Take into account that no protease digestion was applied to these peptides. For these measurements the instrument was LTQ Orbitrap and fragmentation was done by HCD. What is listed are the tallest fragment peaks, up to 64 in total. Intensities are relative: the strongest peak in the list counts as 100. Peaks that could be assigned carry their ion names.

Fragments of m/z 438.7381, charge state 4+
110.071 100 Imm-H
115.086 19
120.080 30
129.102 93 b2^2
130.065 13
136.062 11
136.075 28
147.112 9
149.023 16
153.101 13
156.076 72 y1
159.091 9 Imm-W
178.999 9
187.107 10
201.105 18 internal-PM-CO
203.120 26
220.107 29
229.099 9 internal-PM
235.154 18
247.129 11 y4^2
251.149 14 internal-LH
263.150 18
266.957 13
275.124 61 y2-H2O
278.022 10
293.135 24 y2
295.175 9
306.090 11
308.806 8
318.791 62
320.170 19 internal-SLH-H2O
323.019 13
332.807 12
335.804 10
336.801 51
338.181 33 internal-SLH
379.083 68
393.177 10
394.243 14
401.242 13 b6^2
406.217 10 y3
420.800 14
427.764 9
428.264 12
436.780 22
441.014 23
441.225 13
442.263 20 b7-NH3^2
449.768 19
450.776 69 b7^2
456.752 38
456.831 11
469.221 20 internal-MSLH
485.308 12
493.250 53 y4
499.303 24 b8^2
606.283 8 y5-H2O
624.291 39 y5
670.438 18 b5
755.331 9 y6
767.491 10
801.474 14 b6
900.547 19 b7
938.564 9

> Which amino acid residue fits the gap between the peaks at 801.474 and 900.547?
The spacing comes out at 99.073. That corresponds to valine (V), residue mass 99.068.

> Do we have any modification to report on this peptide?
No, nothing to report.

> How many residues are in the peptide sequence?
Residues: 14.

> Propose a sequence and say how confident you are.
#1 KKKWVMVPMMSLHH (confident)

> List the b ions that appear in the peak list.
b2, b5, b6, b7 and b8.

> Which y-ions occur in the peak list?
y1, y2, y3, y4, y5 and y6.